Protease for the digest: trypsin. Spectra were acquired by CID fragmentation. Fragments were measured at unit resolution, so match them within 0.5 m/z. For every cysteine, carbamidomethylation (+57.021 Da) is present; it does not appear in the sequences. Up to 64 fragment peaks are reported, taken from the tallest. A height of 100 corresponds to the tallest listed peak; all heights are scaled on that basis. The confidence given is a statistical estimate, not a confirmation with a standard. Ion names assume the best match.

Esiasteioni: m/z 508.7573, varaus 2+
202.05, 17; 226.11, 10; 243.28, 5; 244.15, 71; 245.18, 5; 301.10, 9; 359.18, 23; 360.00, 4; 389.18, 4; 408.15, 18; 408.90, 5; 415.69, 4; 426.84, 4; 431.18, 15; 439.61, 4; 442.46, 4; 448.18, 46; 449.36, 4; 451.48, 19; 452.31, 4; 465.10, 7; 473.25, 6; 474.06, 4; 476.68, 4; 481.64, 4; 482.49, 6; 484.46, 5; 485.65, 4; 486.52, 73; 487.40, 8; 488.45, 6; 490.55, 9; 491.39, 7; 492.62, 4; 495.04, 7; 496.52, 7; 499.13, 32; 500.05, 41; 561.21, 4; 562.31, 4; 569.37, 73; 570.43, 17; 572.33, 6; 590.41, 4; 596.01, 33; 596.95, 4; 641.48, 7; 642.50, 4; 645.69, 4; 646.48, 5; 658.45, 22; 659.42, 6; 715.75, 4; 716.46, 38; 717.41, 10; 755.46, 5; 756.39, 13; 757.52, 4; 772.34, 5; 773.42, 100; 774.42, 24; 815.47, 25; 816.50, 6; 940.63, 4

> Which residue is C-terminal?
Lysine (K)

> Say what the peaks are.
y2 (244.15); y3 (359.18); y5 (569.37); y6 (716.46); y7 (815.47); y7(2+) (408.15); b2 (202.05); b3 (301.10); b4 (448.18); b6 (658.45); b7 (773.42); y2-H2O (226.11); b4-NH3 (431.18); b7-NH3 (756.39); p-H2O(2+) (500.05); y3 M+1 (360.00); b4 M+1 (449.36); y5 M+1 (570.43); b6 M+1 (659.42); y6 M+1 (717.41); b7-NH3 M+1 (757.52); b7 M+1 (774.42); y7 M+1 (816.50)

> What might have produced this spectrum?
SNVM(ox)PLDPK
Est. probability: 99%

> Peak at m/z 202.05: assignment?
mz=202.05; ion=b2; description=the first 2 residues (SN), charge 1+

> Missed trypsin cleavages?
Count: 0.